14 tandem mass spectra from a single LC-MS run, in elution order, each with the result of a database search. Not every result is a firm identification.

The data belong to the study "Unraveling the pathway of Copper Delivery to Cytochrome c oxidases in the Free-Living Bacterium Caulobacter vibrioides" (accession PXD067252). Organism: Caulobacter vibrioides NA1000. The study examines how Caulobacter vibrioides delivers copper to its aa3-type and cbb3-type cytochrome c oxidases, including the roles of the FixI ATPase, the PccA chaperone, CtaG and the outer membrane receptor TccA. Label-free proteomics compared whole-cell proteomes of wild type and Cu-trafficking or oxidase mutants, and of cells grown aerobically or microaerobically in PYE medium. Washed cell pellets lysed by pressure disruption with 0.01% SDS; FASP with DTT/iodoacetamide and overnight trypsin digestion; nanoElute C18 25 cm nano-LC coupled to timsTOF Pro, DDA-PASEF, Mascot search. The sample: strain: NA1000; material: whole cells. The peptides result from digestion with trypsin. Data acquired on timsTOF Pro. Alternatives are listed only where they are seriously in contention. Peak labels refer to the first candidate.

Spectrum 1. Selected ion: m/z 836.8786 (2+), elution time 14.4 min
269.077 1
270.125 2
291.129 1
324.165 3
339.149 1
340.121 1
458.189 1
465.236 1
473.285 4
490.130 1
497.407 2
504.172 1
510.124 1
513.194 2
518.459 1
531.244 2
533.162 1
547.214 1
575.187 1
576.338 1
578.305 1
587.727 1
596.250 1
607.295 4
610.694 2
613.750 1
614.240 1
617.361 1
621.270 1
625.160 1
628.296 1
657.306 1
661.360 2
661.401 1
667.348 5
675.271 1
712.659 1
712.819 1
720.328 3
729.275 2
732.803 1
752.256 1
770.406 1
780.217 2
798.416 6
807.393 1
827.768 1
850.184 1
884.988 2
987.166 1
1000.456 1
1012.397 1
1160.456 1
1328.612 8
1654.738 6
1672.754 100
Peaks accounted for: 473.285 is y4, 607.295 is y11 2+, 661.360 is y6, 720.328 is y13-NH3 2+, 729.275 is b7-NH3, 798.416 is y7, 1012.397 is b9, 1328.612 is y12, 1672.754 is p
Possible sequences:
* SEQN(deam)NTAEHSTGQLR | favoured
Neutral mass: 1671.743 Da

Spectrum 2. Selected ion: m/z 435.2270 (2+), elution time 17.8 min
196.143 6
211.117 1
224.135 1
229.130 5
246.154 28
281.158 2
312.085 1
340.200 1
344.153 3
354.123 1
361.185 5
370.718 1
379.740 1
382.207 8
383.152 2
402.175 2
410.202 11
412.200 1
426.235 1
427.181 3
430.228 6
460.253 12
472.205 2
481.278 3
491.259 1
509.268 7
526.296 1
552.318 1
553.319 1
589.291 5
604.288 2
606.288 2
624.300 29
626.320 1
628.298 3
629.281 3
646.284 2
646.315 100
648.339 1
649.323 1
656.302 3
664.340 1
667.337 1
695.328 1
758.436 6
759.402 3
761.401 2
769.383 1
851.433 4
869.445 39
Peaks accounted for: no ion series assigned
Possible sequences: unknown
Neutral mass: 868.439 Da

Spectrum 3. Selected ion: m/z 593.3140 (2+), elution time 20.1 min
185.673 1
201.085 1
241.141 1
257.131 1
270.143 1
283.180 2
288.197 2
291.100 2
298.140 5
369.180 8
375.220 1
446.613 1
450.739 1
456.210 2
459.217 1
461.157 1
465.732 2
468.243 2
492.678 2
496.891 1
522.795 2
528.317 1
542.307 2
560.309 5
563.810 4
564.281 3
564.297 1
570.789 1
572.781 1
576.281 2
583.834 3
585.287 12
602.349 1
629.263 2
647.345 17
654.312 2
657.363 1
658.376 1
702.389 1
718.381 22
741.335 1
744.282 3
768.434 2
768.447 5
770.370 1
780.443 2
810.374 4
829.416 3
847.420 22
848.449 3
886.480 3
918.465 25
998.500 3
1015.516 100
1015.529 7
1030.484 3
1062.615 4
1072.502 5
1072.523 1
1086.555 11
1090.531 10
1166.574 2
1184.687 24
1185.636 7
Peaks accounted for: 201.085 is int AE, 298.140 is int PAE, 450.739 is y9-H2O 2+, 456.210 is int PAEAS, 468.243 is b5, 542.307 is y5-H2O, 560.309 is y5, 647.345 is y6, 718.381 is y7, 810.374 is b9-NH3, 829.416 is y8-H2O, 847.420 is y8, 918.465 is y9, 998.500 is y10-NH3, 1015.516 is y10, 1086.555 is y11
Possible sequences:
* VAPAEASSNLAR | secure
Mods: none; Calculated mass: 1184.6149 Da; Bond coverage: 7 of 11; Neutral mass: 1184.613 Da; Order not fixed by the main ion series: S8-R12

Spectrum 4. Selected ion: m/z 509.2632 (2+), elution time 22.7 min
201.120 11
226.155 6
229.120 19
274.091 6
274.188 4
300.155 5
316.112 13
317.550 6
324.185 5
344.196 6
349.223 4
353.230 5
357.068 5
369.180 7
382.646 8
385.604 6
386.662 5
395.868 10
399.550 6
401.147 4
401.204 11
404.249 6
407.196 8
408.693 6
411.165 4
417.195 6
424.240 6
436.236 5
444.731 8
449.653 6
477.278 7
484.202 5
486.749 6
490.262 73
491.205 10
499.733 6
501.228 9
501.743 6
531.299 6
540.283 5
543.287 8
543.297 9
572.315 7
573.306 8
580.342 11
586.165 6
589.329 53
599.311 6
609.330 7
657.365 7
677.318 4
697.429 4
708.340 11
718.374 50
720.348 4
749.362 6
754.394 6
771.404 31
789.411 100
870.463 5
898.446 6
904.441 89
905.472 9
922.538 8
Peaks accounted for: 201.120 is a2, 229.120 is b2, 274.188 is y2, 300.155 is b3, 316.112 is int DAE, 490.262 is y4, 589.329 is y5, 718.374 is y6, 771.404 is y7-H2O, 789.411 is y7, 904.441 is y8
Possible sequences:
* IDAEVSEVR | secure
Mods: none; Calculated mass: 1016.5138 Da; Bond coverage: 6 of 8; Neutral mass: 1016.512 Da; Order not fixed by the main ion series: S6-E7, V8-R9

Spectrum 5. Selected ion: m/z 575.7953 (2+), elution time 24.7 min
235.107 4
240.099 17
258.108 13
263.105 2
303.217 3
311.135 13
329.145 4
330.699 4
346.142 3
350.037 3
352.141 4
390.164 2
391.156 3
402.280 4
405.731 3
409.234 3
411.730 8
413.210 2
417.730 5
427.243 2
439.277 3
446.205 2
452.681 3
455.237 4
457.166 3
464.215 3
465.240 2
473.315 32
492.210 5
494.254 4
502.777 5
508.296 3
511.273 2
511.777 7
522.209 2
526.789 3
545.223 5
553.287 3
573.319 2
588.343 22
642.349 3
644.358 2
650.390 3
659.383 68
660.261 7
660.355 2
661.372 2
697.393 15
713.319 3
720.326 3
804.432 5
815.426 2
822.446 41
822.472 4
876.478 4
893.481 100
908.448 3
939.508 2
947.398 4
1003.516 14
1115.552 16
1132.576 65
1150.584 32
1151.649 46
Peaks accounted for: 235.107 is int AY, 240.099 is b2-H2O, 258.108 is b2, 303.217 is y2, 311.135 is b3-H2O, 329.145 is b3, 402.280 is y3, 411.730 is y7 2+, 464.215 is a4, 473.315 is y4, 492.210 is b4, 511.273 is y9 2+, 588.343 is y5, 642.349 is y6-NH3, 659.383 is y6, 660.261 is b6-H2O, 804.432 is y7-H2O, 822.446 is y7, 893.481 is y8, 1003.516 is y9-H2O, 1150.584 is p
Possible sequences:
* EQAYADAVKR | secure
Mods: none; Calculated mass: 1149.5778 Da; Bond coverage: 8 of 9; Neutral mass: 1149.576 Da; Order not fixed by the main ion series: K9-R10

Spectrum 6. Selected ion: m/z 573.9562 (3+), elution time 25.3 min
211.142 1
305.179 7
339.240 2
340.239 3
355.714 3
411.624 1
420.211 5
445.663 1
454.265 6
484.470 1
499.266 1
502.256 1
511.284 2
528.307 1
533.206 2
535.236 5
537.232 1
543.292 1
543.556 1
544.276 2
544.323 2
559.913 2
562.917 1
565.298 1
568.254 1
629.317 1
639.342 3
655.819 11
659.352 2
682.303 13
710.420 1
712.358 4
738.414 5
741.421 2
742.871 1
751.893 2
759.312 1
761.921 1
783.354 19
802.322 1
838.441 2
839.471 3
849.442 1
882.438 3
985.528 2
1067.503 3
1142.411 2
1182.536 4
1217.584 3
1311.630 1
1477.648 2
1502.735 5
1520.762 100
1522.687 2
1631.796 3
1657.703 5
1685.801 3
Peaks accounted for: 211.142 is int PL, 305.179 is y3, 339.240 is int PLK, 420.211 is y4, 454.265 is int PLKD, 535.236 is y5, 655.819 is y12 2+, 682.303 is y6, 712.358 is y13 2+, 751.893 is y14-H2O 2+, 783.354 is y7, 838.441 is b8, 882.438 is y8, 1067.503 is y10, 1182.536 is y11, 1502.735 is y14-H2O, 1520.762 is y14, 1631.796 is y15-NH3
Possible sequences:
* AQPLKDGQVTFDDGTK | secure
Mods: none; Calculated mass: 1718.8475 Da; Bond coverage: 11 of 15; Neutral mass: 1718.847 Da; Order not fixed by the main ion series: A1-Q2, G7-Q8, G14-K16

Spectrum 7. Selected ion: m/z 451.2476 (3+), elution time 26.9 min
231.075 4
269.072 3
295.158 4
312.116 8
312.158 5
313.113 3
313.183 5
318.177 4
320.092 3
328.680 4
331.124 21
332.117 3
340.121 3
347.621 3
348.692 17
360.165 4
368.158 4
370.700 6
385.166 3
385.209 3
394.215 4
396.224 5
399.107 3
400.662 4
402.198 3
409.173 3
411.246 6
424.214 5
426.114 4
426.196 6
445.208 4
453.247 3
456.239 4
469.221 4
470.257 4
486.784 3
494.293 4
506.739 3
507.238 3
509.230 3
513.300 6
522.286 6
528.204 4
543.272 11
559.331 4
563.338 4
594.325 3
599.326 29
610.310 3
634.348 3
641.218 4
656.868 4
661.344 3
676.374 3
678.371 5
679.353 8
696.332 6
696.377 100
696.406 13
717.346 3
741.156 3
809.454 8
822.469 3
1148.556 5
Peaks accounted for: 312.158 is b3-H2O, 313.113 is int TN(deam)N-H2O, 331.124 is int TN(deam)N, 348.692 is y6 2+, 385.209 is int PSTV, 394.215 is y3-NH3, 411.246 is y3, 426.196 is b4-H2O, 543.272 is b5, 599.326 is y5, 678.371 is y6-H2O, 679.353 is y6-NH3, 696.377 is y6, 809.454 is y7
Possible sequences:
* LTN(deam)NVLPSTVHR | uncertain
* LTNN(deam)VLPSTVHR | outside chance
The site of the modification is ambiguous.
Neutral mass: 1350.721 Da

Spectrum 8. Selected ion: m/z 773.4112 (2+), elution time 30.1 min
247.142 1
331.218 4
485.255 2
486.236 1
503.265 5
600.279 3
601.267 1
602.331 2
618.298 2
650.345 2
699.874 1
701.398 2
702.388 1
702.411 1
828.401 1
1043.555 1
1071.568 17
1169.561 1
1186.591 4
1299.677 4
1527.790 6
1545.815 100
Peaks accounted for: 247.142 is b2, 331.218 is y2, 485.255 is y4-H2O, 486.236 is y4-NH3, 503.265 is y4, 600.279 is y5-H2O, 601.267 is y5-NH3, 602.331 is b6, 618.298 is y5, 650.345 is y12 2+, 699.874 is y13 2+, 701.398 is b7, 828.401 is y7-NH3, 1043.555 is b10, 1169.561 is y11-NH3, 1186.591 is y11, 1299.677 is y12, 1545.815 is p
Possible sequences:
* FVLNGAVVQN(deam)GDRR | secure
Mods: deamidation on N10; Calculated mass: 1544.8059 Da; Bond coverage: 8 of 13; Neutral mass: 1544.808 Da; Order not fixed by the main ion series: N4-A6, V8-Q9, G11-D12

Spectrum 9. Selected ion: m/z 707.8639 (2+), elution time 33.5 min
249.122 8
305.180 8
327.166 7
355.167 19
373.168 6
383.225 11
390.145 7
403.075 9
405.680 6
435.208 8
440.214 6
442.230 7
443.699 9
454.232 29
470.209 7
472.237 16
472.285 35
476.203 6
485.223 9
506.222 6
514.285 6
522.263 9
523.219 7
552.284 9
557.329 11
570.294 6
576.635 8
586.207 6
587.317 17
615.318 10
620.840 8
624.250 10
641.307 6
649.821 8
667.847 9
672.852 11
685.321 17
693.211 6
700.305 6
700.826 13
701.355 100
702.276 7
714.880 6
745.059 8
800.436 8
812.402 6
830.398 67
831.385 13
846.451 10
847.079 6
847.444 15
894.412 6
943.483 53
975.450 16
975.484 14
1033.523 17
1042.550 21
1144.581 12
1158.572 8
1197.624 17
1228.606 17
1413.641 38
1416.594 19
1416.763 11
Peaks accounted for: 373.168 is b4, 454.232 is b5-H2O, 472.237 is b5, 472.285 is y4, 570.294 is y5-NH3, 587.317 is y5, 701.355 is y6, 830.398 is y7, 943.483 is y8, 1042.550 is y9, 1228.606 is y11
Possible sequences:
* SVADVLQ(deam)NDPTVR | secure
Mods: deamidation on Q7; Calculated mass: 1413.7100 Da; Bond coverage: 7 of 12; Neutral mass: 1413.713 Da; Order not fixed by the main ion series: S1-V2, A3-D4, P10-R13

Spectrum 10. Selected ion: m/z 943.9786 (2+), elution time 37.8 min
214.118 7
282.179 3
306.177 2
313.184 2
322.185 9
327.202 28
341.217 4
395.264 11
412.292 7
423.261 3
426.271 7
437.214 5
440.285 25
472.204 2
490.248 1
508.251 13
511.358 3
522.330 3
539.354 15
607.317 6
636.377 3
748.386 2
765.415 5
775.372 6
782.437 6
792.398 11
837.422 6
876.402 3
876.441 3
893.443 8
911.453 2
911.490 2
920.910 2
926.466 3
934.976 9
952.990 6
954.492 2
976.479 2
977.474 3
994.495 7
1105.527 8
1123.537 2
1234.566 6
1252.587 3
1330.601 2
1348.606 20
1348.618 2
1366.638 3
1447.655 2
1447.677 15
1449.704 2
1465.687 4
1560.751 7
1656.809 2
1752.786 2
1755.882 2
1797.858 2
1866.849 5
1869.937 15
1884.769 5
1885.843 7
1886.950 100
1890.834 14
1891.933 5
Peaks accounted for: 214.118 is b2, 322.185 is y2, 327.202 is b3, 341.217 is int NLI, 412.292 is a4, 423.261 is b4-NH3, 437.214 is y3, 440.285 is b4, 508.251 is y4, 511.358 is a5, 522.330 is b5-NH3, 539.354 is b5, 607.317 is y5, 636.377 is b6-NH3, 765.415 is b7-NH3, 775.372 is y7-NH3, 782.437 is b7, 792.398 is y7, 837.422 is y15 2+, 876.441 is b8-NH3, 893.443 is y8, 934.976 is p-H2O 2+, 976.479 is y9-H2O, 977.474 is y9-NH3, 994.495 is y9, 1105.527 is y10, 1234.566 is y11, 1330.601 is y12-H2O, 1348.618 is y12, 1447.677 is y13, 1560.751 is y14, 1656.809 is y15-NH3, 1886.950 is p
Possible sequences:
* VNLIVNEE(-h2o)TTGQVADFR | favoured
* VNLIVNE(-h2o)ETTGQVADFR | outside chance
The site of the modification is ambiguous.
Neutral mass: 1885.943 Da

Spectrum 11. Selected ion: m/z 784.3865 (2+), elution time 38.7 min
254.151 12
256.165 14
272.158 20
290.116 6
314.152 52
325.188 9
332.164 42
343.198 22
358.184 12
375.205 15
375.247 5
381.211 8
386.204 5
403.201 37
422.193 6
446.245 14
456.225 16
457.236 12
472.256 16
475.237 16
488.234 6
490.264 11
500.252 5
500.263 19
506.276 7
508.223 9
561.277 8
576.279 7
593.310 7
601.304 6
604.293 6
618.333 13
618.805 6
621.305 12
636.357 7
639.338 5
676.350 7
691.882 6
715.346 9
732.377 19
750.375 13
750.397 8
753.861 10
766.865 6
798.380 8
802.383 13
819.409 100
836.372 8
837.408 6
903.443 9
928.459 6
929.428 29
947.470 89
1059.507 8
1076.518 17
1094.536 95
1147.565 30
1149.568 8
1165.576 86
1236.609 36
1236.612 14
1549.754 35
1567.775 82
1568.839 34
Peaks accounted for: no ion series assigned
Possible sequences: no peptide assigned
Neutral mass: 1566.758 Da

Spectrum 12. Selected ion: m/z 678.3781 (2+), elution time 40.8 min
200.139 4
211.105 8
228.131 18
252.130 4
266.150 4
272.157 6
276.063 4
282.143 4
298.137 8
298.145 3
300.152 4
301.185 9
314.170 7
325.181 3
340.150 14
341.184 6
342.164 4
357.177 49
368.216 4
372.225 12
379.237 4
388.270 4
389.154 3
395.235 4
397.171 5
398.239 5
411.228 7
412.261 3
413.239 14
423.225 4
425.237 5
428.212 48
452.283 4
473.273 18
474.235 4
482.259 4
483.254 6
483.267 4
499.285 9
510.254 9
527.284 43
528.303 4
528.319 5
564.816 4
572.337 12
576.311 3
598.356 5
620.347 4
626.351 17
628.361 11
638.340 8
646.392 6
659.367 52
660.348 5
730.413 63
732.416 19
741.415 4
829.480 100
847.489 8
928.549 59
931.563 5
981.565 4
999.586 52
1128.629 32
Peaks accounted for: 200.139 is a2, 211.105 is b2-NH3, 228.131 is b2, 301.185 is y3, 314.170 is int LEA, 340.150 is b3-NH3, 357.177 is b3, 372.225 is y4, 413.239 is int LEAV, 428.212 is b4, 473.273 is y5, 499.285 is a5, 510.254 is b5-NH3, 527.284 is b5, 564.816 is y12 2+, 572.337 is y6, 598.356 is a6, 626.351 is b6, 659.367 is y7, 730.413 is y8, 829.480 is y9, 928.549 is y10, 981.565 is y11-H2O, 999.586 is y11, 1128.629 is y12
Possible sequences:
* NLEAVVASVTAAT(-h2o)K | probable
Mods: dehydration on T13; Calculated mass: 1354.7456 Da; Bond coverage: 10 of 13; Neutral mass: 1354.742 Da; Order not fixed by the main ion series: N1-L2, A12-K14

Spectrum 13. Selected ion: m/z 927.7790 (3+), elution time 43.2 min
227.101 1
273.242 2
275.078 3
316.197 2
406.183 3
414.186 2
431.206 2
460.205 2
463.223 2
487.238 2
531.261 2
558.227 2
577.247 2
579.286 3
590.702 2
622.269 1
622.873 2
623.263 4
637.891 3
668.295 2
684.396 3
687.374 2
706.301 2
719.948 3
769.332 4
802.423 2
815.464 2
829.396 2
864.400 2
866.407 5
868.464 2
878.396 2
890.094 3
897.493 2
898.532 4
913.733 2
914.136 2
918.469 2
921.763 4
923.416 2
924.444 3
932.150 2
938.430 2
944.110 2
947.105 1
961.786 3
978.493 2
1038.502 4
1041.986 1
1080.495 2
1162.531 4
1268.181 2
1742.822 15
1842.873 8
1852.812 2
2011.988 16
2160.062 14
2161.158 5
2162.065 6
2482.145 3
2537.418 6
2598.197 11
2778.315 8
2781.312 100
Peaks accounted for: 463.223 is y5, 622.269 is b5, 706.301 is y7, 769.332 is b6, 802.423 is b14 2+, 866.407 is y23 3+, 921.763 is p-H2O 3+, 924.444 is b16 2+, 978.493 is y18 2+, 1038.502 is b9, 1842.873 is y17, 2160.062 is y20, 2781.312 is p
Possible sequences:
* LANC(cam)YFGIVPNVVRDELDQN(deam)GDGSK | uncertain
* LANC(cam)YFGIVPNVVRDELDQ(deam)NGDGSK | outside chance
* LANC(cam)YFGIVPNVVRDELDQNGDGSK with an M+1 precursor | outside chance
Neutral mass: 2780.315 Da

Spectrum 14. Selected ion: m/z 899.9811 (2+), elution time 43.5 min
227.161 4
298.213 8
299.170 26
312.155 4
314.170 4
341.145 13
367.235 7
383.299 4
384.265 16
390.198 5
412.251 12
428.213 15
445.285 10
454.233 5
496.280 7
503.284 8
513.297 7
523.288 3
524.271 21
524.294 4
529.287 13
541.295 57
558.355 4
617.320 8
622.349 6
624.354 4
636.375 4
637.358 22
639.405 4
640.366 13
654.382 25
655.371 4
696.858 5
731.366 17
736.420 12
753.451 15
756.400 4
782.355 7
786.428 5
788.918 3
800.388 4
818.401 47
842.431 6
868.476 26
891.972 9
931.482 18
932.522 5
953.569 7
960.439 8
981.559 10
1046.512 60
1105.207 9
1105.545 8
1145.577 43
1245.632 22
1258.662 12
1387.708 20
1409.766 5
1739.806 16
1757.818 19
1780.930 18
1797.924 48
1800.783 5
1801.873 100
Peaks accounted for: 299.170 is b3, 314.170 is int ALE, 390.198 is y4, 412.251 is b4, 428.213 is int NALE, 503.284 is y5, 523.288 is b5-H2O, 524.271 is b5-NH3, 541.295 is b5, 617.320 is y6, 636.375 is b6-H2O, 637.358 is b6-NH3, 654.382 is b6, 731.366 is y7, 736.420 is b7-NH3, 753.451 is b7, 786.428 is y15 2+, 800.388 is y8-H2O, 818.401 is y8, 868.476 is b8, 931.482 is y9, 953.569 is a9, 981.559 is b9, 1046.512 is y10, 1145.577 is y11, 1258.662 is y12, 1387.708 is y13, 1409.766 is b13
Possible sequences:
* LNALEIVDISNNLGDAK | secure
Mods: none; Calculated mass: 1797.9472 Da; Bond coverage: 12 of 16; Neutral mass: 1797.948 Da; Order not fixed by the main ion series: L1-N2, G14-K17